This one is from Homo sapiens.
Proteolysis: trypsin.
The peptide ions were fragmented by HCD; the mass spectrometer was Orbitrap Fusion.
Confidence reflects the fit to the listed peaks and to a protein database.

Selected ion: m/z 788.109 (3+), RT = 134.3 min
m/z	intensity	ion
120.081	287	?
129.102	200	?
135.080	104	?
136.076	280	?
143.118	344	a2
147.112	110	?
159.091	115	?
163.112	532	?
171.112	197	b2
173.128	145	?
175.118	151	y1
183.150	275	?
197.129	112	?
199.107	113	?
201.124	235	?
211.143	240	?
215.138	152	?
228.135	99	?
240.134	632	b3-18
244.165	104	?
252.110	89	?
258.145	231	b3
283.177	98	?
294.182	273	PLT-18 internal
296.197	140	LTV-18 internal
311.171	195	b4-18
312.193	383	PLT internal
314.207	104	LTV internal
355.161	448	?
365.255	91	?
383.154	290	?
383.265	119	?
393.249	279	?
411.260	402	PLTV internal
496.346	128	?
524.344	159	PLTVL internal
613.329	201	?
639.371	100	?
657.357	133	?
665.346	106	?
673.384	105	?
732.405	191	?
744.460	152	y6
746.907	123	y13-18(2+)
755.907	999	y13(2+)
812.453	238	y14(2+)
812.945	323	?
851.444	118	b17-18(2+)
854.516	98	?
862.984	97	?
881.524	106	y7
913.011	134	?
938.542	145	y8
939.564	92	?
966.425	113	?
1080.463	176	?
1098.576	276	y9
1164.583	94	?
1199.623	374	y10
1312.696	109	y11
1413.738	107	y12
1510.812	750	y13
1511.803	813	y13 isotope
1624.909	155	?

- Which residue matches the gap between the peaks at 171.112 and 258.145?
  The interval measures 87.033 and matches serine (S), residue mass 87.032.

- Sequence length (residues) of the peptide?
  It contains 22 residues.

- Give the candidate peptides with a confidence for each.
  GLSAPLTVLPTITC[+57.0215]GHTIEILR
Posterior probability: 99%
Competing matches: nothing close

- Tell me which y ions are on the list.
  y1, y6, y7, y8, y9, y10, y11, y12, y13 and y14.